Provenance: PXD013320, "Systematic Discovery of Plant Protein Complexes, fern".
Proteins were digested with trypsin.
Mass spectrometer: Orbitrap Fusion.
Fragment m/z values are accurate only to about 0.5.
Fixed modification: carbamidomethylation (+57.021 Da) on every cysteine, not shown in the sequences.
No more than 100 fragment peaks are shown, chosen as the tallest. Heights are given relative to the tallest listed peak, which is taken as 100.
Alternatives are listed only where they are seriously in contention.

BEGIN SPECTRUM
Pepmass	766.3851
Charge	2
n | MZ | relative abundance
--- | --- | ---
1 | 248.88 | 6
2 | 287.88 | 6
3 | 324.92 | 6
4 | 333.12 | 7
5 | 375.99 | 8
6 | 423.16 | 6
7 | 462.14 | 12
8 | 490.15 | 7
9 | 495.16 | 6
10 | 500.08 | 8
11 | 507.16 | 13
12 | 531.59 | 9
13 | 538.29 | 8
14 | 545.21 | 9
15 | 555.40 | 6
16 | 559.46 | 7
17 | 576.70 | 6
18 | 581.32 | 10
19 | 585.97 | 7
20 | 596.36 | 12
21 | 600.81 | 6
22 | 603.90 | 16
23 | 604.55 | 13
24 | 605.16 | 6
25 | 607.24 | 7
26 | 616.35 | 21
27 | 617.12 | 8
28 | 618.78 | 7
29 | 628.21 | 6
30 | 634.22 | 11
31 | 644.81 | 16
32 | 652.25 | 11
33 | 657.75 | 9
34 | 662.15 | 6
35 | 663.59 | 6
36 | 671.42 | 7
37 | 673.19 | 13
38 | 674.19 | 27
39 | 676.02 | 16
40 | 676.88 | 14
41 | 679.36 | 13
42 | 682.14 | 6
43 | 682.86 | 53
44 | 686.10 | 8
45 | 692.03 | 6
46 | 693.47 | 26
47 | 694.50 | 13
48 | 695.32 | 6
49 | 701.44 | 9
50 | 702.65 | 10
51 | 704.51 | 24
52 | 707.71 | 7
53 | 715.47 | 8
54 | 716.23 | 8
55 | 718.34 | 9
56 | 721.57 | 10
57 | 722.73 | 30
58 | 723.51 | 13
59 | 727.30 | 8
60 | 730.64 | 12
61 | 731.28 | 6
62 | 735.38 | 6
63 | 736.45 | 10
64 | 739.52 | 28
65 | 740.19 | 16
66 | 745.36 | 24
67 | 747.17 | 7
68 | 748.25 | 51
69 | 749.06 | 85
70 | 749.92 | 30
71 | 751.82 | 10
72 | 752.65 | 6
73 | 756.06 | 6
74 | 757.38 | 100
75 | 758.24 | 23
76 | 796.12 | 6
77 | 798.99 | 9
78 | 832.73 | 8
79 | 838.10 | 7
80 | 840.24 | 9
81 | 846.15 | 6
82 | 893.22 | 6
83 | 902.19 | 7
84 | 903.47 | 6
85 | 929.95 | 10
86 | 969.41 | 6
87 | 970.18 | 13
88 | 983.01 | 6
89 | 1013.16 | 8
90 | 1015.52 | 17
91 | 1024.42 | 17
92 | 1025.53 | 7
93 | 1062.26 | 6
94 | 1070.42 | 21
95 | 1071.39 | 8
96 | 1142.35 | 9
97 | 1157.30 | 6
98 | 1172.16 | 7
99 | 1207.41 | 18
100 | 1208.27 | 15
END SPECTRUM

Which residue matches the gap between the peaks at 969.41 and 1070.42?
Difference 101.01, in line with threonine (T) (residue mass 101.05).

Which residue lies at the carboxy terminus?
K, that is, lysine.

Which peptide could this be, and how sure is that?
APGVHTEAHIEGWK [0.99]

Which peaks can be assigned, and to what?
333.12 -> y2; 462.14 -> b5; 545.21 -> b6-H2O; 604.55 -> y10²⁺; 735.38 -> a8; 745.36 -> b8-H2O; 757.38 -> precursor-H2O²⁺; 840.24 -> y7; 969.41 -> y8; 1070.42 -> y9; 1071.39 -> y9 13C; 1207.41 -> y10; 1208.27 -> y10 13C

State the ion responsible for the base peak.
Peak at m/z 757.38, assigned precursor-H2O²⁺: the whole peptide after loss of water.

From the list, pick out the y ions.
y2, y7, y8, y9 and y10.

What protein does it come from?
NADH:flavin oxidoreductase/NADH oxidase N-terminal domain-containing protein (KP509_34G043100, A0A8T2QKV0), residues 73 to 86.